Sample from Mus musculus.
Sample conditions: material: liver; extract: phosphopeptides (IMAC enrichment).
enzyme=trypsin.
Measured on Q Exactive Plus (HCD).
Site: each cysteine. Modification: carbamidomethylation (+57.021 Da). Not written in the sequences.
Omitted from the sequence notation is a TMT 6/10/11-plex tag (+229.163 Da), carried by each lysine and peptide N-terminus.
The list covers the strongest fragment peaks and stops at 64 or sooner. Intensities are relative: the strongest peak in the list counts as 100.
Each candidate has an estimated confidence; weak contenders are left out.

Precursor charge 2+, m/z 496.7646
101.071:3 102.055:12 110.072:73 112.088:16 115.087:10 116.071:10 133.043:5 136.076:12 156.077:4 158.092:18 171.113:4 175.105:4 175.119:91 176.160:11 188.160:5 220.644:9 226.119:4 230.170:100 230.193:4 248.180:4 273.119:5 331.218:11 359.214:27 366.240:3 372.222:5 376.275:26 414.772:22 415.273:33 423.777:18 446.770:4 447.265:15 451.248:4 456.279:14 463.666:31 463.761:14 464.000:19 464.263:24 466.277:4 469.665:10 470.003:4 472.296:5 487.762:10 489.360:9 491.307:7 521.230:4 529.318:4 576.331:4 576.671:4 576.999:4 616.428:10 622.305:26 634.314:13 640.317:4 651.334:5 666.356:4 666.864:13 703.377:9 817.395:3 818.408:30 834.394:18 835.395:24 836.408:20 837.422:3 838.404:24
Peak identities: y1 175.119, y5 521.230, y6 634.314, b1 359.214, b2 472.296, b3 529.318, b5 703.377, b6 818.408, y1-NH3 158.092, y2-NH3 273.119, a1 331.218, parent-H2O^2+ 487.762, imm E 102.055, imm R-NH3 112.088, cleaved tag 230.170
First choice: EIGSSDR [0.95]
Modifications: only the fixed ones | Molecular formula: C37[13C]4H70N11[15N]O16 | Calculated monoisotopic mass: 991.5137 Da | Precursor mass error: +0.9 ppm | Explained intensity: 38% | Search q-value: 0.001 | Protein match: Polyribonucleotide nucleotidyltransferase 1, mitochondrial (Pnpt1, Q8K1R3) | Protein positions: 120-126 | Measured neutral mass: 991.515 Da | Order not shown by the fragments: none